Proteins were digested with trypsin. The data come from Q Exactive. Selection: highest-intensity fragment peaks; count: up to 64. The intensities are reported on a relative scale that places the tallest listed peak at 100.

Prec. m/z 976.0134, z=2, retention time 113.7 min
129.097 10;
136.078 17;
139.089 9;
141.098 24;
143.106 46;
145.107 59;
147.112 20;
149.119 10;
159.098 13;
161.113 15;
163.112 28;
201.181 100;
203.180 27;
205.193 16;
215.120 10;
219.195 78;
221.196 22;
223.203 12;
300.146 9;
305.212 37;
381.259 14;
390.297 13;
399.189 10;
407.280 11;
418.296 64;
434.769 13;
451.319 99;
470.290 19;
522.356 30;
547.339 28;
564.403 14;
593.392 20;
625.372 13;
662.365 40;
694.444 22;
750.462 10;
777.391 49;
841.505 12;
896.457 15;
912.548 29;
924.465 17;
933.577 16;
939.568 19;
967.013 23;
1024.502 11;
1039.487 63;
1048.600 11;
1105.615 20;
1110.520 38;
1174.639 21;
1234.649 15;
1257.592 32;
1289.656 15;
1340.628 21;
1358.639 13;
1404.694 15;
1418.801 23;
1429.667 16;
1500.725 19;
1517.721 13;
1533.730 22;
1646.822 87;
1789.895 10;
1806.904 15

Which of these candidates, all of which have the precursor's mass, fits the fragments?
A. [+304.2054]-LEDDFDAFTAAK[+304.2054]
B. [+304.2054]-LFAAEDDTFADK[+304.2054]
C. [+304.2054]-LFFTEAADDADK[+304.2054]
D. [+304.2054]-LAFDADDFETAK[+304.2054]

Option A, [+304.2054]-LEDDFDAFTAAK[+304.2054]. b and y ion matches: 21 for A, 4 for B, 4 for C and 6 for D.

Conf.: confident
Peaks accounted for:
| m/z | ion |
|---|---|
| 451.319 | y1 |
| 522.356 | y2 |
| 593.392 | y3 |
| 694.444 | y4 |
| 841.505 | y5 |
| 912.548 | y6 |
| 1174.639 | y8 |
| 1289.656 | y9 |
| 1404.694 | y10 |
| 1533.730 | y11 |
| 418.296 | b1 |
| 547.339 | b2 |
| 662.365 | b3 |
| 777.391 | b4 |
| 924.465 | b5 |
| 1039.487 | b6 |
| 1110.520 | b7 |
| 1257.592 | b8 |
| 1358.639 | b9 |
| 1429.667 | b10 |
| 1500.725 | b11 |
| 1340.628 | b9-H2O |
| 390.297 | a1 |
| 967.013 | precursor-H2O^2 |
| 305.212 | cleaved tag |